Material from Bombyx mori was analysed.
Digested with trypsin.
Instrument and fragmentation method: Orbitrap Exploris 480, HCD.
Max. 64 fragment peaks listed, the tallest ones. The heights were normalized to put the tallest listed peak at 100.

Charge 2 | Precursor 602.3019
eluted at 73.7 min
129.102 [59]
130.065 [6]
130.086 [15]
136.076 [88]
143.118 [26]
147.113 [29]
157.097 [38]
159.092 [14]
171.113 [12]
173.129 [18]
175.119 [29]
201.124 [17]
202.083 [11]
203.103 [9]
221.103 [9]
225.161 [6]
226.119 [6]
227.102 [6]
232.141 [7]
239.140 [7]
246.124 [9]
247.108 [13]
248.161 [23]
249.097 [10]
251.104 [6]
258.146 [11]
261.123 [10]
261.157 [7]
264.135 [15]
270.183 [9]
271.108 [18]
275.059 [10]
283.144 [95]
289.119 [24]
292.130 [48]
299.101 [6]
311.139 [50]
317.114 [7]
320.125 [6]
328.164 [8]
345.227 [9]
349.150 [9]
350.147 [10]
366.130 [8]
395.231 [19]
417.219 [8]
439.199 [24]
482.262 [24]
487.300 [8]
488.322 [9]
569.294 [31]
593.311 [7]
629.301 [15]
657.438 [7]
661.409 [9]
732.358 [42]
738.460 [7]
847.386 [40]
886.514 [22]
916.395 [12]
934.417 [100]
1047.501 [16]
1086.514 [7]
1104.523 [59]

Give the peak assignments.
129.102 is a2; 130.086 is y1-NH3; 136.076 is immonium Y; 143.118 is int GL-CO; 147.113 is y1; 157.097 is b2; 171.113 is int GL; 173.129 is int LS-CO; 201.124 is int LS; 248.161 is y2; 251.104 is int YS; 258.146 is int GLS; 270.183 is b3; 366.130 is int SDY; 395.231 is y3; 482.262 is y4; 569.294 is y5; 732.358 is y6; 847.386 is y7; 934.417 is y8; 1047.501 is y9; 1086.514 is y10-H2O; 1104.523 is y10

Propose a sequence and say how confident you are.
VGLSDYSSFTK
Confidence: fairly high, 90%
Other contenders: -

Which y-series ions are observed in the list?
y1, y2, y3, y4, y5, y6, y7, y8, y9 and y10.